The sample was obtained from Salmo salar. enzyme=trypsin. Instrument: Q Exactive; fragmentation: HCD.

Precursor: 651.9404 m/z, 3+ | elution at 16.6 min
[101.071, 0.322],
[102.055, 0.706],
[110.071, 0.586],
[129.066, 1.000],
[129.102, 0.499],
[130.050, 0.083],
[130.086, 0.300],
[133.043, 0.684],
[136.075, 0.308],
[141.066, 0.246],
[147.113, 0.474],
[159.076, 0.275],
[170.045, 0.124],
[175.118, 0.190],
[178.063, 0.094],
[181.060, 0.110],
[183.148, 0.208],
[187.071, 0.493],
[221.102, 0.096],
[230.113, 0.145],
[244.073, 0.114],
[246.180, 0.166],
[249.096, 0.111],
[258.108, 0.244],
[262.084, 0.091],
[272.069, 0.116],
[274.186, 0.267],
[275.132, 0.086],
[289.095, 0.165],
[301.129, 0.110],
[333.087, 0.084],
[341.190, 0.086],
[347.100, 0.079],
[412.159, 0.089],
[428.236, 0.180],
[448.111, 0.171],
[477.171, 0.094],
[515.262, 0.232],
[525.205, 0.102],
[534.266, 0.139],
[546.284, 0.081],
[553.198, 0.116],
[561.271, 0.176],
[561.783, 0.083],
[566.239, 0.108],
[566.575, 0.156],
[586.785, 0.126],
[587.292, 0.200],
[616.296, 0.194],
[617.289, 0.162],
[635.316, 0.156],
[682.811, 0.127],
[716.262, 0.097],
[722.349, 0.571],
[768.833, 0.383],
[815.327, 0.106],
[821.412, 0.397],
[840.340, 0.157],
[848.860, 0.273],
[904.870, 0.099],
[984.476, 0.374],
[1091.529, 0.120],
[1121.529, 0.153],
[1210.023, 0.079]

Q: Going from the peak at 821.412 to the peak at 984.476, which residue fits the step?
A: A residue mass of 163.063, that of tyrosine (Y), matches the observed gap of 163.064.

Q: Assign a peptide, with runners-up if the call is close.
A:
* AGEC(cam)GDDQHYVSTC(cam)QVK, probability 0.99

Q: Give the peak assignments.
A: 147.11 = y1, 246.18 = y2, 534.27 = y4, 635.32 = y5, 722.35 = y6, 821.41 = y7, 984.48 = y8, 1121.53 = y9, 561.27 = y9²⁺, 682.81 = y11²⁺, 768.83 = y13²⁺, 848.86 = y14²⁺, 566.24 = y14³⁺, 129.07 = b2, 258.11 = b3, 129.10 = y1-H2O, 130.09 = y1-NH3, 616.30 = y10-H2O²⁺, 840.34 = y14-NH3²⁺, 904.87 = y15-NH3²⁺, 101.07 = a2, 230.11 = a3, 159.08 = internal-GE-CO, 187.07 = internal-GE, 244.07 = internal-TC(cam)-H2O, 262.08 = internal-TC(cam), 289.10 = internal-C(cam)Q, 301.13 = internal-HY, 333.09 = internal-C(cam)GD, 347.10 = internal-GEC(cam), 448.11 = internal-C(cam)GDD, 477.17 = internal-STC(cam)Q, 102.06 = imm(E), 110.07 = imm(H), 133.04 = imm(C(cam)), 136.08 = imm(Y), 566.58 = y14³⁺+i